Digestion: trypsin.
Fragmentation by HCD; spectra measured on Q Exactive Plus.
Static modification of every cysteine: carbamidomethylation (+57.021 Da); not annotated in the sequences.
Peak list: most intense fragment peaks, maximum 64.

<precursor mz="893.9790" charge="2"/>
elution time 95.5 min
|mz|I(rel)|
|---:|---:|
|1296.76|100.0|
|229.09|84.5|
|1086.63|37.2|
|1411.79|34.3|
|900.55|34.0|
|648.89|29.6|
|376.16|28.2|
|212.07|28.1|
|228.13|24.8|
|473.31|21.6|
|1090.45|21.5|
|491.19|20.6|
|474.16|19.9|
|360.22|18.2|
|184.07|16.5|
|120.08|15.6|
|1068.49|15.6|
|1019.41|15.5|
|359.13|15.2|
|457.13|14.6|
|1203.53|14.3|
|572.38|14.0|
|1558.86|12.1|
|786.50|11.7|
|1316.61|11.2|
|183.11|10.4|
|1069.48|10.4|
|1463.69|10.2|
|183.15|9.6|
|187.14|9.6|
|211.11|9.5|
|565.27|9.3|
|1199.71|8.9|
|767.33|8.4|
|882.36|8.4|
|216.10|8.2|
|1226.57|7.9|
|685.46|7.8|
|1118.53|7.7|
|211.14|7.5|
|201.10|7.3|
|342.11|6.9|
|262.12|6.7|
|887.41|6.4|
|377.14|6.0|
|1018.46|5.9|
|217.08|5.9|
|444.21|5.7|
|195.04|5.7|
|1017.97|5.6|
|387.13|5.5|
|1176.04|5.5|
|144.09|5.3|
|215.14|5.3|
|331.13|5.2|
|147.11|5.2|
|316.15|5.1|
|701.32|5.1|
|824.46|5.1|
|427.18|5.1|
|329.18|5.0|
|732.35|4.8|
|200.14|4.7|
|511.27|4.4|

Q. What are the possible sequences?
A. NNFDPLWNTLVLGGVK (confidence 0.99)

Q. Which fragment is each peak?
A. 147.11 y1, 360.22 y4, 473.31 y5, 572.38 y6, 685.46 y7, 786.50 y8, 900.55 y9, 1086.63 y10, 1199.71 y11, 1296.76 y12, 648.89 y12^2+, 1411.79 y13, 1558.86 y14, 229.09 b2, 376.16 b3, 491.19 b4, 701.32 b6, 887.41 b7, 212.07 b2-17, 359.13 b3-17, 474.16 b4-17, 201.10 a2, 183.15 int(PL-28), 187.14 int(TL-28), 211.14 int(PL), 215.14 int(TL), 216.10 int(NT), 228.13 int(LGG), 262.12 int(NF), 329.18 int(NTL), 377.14 int(NFD), 511.27 int(PLWN), 120.08 imm(F)

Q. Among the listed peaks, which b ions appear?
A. b2, b3, b4, b6 and b7.

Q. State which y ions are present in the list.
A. y1, y4, y5, y6, y7, y8, y9, y10, y11, y12, y13 and y14.

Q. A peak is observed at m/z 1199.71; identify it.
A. At m/z 1199.71 the ion is y11, which denotes the last 11 residues (LWNTLVLGGVK), charge 1+.

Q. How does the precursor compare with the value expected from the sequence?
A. A theoretical m/z of 893.9780 puts the error at +1.2 ppm.